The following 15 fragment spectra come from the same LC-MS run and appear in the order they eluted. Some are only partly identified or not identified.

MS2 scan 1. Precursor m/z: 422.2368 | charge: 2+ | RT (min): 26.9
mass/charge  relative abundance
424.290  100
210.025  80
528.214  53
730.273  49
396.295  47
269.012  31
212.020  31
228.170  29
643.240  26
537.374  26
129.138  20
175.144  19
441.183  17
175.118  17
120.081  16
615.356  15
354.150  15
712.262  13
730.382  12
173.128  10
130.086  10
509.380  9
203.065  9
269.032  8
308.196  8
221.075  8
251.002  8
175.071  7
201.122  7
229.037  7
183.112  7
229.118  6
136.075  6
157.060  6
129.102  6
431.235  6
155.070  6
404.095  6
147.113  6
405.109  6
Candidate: LDALQQR
Assignment confidence: uncertain, 50%
Peak annotations: 175.12: y1 | 201.12: a2 | 229.12: b2 | 431.24: y3 | 615.36: y5 | 730.38: y6

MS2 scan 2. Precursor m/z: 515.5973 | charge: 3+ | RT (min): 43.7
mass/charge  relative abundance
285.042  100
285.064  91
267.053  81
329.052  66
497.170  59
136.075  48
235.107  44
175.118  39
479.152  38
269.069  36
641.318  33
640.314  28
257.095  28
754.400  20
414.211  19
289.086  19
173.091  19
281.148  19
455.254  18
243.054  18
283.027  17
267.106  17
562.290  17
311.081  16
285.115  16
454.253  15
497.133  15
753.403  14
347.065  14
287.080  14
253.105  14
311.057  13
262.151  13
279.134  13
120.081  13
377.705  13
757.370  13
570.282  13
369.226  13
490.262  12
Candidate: YIHVLDQNSNVSR
Assignment confidence: favoured, 65%
Peak annotations: 136.08: imm. Y | 175.12: y1 | 262.15: y2 | 414.21: b3 | 562.29: y5

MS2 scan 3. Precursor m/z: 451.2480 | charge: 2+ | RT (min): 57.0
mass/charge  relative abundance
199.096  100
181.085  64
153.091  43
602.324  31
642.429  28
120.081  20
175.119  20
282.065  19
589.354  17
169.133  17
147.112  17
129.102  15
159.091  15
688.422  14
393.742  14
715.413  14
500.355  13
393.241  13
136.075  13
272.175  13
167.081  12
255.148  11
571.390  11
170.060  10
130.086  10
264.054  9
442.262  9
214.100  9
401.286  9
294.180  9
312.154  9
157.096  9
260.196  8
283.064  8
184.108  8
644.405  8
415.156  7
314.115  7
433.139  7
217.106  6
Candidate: WLGELQR
Assignment confidence: favoured, 70%
Peak annotations: 159.09: imm. W | 175.12: y1 | 272.18: a2 | 602.32: y5 | 715.41: y6

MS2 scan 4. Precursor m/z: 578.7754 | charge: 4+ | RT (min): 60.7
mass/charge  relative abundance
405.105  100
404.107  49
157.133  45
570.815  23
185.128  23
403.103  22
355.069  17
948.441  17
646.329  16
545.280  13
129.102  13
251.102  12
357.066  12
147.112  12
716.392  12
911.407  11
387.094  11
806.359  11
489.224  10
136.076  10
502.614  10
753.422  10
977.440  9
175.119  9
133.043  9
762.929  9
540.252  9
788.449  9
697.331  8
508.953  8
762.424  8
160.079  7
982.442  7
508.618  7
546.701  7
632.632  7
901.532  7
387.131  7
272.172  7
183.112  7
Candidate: LAMTPTERPHGSDIC[+57.0215]TSWPR
Assignment confidence: probable, 90%
Peak annotations: 133.04: imm. C(cam) | 157.13: a2 | 175.12: y1 | 185.13: b2 | 272.17: y2 | 545.28: y4 | 632.63: y16^3+ | 646.33: y5 | 697.33: b13^2+ | 806.36: y6 | 948.44: y16^2+

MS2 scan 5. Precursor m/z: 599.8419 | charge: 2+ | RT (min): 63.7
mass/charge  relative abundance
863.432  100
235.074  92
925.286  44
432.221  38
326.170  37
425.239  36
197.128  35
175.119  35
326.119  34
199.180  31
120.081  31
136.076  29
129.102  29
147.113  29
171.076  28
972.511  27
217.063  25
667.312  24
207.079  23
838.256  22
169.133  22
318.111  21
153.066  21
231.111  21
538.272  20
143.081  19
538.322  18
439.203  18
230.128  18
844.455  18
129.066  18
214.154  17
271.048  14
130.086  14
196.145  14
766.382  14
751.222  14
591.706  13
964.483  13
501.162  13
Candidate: LLQDQDLVVR
Assignment confidence: favoured, 65%
Peak annotations: 175.12: y1 | 199.18: a2 | 844.46: y7 | 972.51: y8

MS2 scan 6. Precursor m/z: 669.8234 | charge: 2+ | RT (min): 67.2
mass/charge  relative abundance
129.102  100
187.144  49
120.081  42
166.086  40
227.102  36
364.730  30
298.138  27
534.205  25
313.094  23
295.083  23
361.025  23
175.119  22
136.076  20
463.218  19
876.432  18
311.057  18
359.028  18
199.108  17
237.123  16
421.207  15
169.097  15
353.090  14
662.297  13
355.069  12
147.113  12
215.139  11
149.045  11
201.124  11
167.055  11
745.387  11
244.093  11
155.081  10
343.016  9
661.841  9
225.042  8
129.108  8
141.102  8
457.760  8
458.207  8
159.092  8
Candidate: TLKPGTM[+15.9949]MPEAF
Assignment confidence: favoured, 75%
Peak annotations: 120.08: imm. F | 166.09: y1 | 187.14: a2 | 215.14: b2 | 237.12: y2 | 298.14: internal PEA | 463.22: y4 | 534.21: internal PGTM[+15.9949]M | 745.39: b7 | 876.43: b8

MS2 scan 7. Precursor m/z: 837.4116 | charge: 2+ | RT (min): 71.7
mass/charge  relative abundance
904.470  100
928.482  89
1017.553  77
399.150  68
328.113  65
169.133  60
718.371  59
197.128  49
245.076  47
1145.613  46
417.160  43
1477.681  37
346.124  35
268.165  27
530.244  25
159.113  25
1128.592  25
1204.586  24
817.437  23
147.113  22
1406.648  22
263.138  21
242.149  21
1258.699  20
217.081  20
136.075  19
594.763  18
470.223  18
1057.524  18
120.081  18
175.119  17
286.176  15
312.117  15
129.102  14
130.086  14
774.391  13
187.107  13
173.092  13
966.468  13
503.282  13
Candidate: PVASDFEPQGLSEAAR
Assignment confidence: probable, 90%
Peak annotations: 120.08: imm. F | 169.13: a2 | 175.12: y1 | 197.13: b2 | 268.17: b3 | 470.22: b5 | 928.48: y9 | 1057.52: y10 | 1204.59: y11 | 1406.65: y13 | 1477.68: y14

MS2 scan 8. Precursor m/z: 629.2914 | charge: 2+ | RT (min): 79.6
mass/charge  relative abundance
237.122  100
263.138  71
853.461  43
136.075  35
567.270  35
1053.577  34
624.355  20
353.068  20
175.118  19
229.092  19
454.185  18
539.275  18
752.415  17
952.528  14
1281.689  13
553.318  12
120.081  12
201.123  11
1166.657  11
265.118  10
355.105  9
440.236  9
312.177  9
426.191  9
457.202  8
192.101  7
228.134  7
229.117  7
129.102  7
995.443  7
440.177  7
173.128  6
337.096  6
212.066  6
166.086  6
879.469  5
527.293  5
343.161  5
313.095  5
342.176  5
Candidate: GVC[+57.0215]HIPMAEPF
Assignment confidence: favoured, 75%
Peak annotations: 120.08: imm. F | 129.10: a2 | 166.09: y1 | 263.14: y2 | 426.19: a4 | 454.19: b4 | 539.28: a5 | 567.27: b5 | 995.44: b9

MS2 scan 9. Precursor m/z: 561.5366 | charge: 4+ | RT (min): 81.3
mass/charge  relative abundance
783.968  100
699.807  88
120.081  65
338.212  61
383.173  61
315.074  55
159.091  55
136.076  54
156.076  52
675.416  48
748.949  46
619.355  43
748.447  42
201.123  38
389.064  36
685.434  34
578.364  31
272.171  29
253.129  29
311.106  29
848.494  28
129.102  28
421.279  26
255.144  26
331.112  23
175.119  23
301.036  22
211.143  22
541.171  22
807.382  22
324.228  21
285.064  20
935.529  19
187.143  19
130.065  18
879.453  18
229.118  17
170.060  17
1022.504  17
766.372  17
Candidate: LTADAHHYLC[+57.0215]TDVAPPLIVH
Assignment confidence: probable, 90%
Peak annotations: 136.08: imm. Y | 156.08: y1 | 187.14: a2 | 255.14: y2 | 324.23: internal PLI | 338.21: y6^2+ | 421.28: internal PPLI | 578.36: y5 | 675.42: y6 | 699.81: b12^2+ | 1022.50: b9

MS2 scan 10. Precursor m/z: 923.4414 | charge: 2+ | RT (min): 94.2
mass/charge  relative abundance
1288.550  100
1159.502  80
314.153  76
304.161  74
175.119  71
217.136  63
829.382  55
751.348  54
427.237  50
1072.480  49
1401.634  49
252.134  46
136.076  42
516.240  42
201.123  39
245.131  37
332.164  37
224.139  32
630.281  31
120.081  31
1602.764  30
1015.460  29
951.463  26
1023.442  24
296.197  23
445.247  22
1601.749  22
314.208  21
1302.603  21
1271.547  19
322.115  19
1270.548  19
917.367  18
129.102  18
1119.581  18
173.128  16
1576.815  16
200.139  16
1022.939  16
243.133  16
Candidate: MISLIESGWAQNPDER
Assignment confidence: secure, 99%
Peak annotations: 173.13: internal IS-CO | 175.12: y1 | 201.12: internal IS | 217.14: a2 | 243.13: internal IE | 245.13: b2 | 296.20: internal ISL-H2O | 304.16: y2 | 314.15: b3-H2O | 314.21: internal ISL | 332.16: b3 | 427.24: b4-H2O | 445.25: b4 | 516.24: y4 | 630.28: y5 | 829.38: y7 | 1015.46: y8 | 1072.48: y9 | 1159.50: y10 | 1270.55: y11-H2O | 1271.55: y11-H2O iso1 | 1288.55: y11 | 1401.63: y12 | 1601.75: y14 | 1602.76: y14 iso1

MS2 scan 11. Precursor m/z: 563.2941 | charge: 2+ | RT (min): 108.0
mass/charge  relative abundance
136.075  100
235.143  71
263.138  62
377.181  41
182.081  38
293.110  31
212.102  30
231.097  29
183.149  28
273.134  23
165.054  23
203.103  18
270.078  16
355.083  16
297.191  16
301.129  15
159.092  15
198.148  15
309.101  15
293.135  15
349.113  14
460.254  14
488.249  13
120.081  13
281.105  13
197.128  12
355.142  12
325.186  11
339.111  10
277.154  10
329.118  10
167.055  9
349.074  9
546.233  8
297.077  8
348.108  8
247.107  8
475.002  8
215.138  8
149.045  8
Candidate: GGPIYIITEY
Assignment confidence: favoured, 75%
Peak annotations: 136.08: imm. Y | 182.08: y1 | 212.10: b3 | 293.11: y2-H2O | 297.19: a4 | 325.19: b4 | 460.25: a5 | 488.25: b5

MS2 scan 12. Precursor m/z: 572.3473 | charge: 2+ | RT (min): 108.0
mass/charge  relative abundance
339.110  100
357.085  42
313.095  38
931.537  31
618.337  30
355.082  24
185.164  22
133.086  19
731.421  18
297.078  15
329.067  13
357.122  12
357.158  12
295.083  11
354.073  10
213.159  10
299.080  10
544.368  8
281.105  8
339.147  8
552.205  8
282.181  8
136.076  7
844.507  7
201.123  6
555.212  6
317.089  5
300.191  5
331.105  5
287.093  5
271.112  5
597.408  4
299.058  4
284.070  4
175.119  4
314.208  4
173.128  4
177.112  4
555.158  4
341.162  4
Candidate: VLSLLGIC[+57.0215]LR
Assignment confidence: secure, 99%
Peak annotations: 175.12: y1 | 185.16: a2 | 213.16: b2 | 282.18: b3-H2O | 300.19: b3 | 314.21: internal LSL | 618.34: y5 | 731.42: y6 | 844.51: y7 | 931.54: y8

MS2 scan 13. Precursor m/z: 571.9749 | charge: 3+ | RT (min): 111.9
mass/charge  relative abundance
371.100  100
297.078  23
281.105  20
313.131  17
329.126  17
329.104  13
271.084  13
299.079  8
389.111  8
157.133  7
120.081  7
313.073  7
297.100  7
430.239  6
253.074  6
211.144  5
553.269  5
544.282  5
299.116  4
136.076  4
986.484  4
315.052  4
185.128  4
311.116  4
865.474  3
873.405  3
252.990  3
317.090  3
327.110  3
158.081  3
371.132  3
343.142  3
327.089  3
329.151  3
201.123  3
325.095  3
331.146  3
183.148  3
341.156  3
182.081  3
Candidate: AISFPLVLDDVNPSAR
Assignment confidence: favoured, 75%
Peak annotations: 120.08: imm. F | 157.13: a2 | 185.13: b2 | 430.24: y4 | 544.28: y5 | 873.41: y8 | 986.48: y9

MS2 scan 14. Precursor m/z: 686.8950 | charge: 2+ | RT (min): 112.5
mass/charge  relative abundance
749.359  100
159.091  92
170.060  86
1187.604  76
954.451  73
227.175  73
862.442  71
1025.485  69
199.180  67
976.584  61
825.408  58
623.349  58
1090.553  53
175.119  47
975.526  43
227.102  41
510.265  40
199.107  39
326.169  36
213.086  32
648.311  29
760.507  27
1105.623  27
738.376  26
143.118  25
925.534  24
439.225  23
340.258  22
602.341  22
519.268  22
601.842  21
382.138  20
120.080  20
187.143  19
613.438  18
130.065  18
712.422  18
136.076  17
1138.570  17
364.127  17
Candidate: GLPESEFLIVLR
Assignment confidence: probable, 90%
Peak annotations: 120.08: imm. F | 143.12: a2 | 175.12: y1 | 601.84: y10^2+ | 602.34: y10^2+ iso1 | 613.44: y5 | 760.51: y6 | 976.58: y8 | 1105.62: y9

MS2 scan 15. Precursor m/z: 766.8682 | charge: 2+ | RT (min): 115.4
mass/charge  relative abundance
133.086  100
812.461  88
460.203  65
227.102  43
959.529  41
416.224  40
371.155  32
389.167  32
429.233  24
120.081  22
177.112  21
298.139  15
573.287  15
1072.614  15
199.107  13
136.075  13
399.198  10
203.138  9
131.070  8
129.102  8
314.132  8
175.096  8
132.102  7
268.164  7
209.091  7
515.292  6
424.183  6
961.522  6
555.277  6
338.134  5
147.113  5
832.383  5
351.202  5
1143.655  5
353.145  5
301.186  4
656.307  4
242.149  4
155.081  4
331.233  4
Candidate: IC[+57.0215]DPGLTAFEPEAL
Assignment confidence: favoured, 75%
Peak annotations: 120.08: imm. F | 132.10: y1 | 203.14: y2 | 429.23: y4 | 656.31: b6

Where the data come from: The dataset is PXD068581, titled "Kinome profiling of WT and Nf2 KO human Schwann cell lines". The origin of the sample is Homo sapiens. Sample details: strain: hTERT ipn02.3 2lambda Schwann cell line; material: cultured Schwann cells; genotype: NF2 knockout; clone: NF2 knockout clone 3; medium: DMEM with 10% fetal bovine serum; extract: multiplexed kinase inhibitor bead (MIB) enrichment. Digested with trypsin. Instrument used: Q Exactive HF. Fragmentation used: HCD.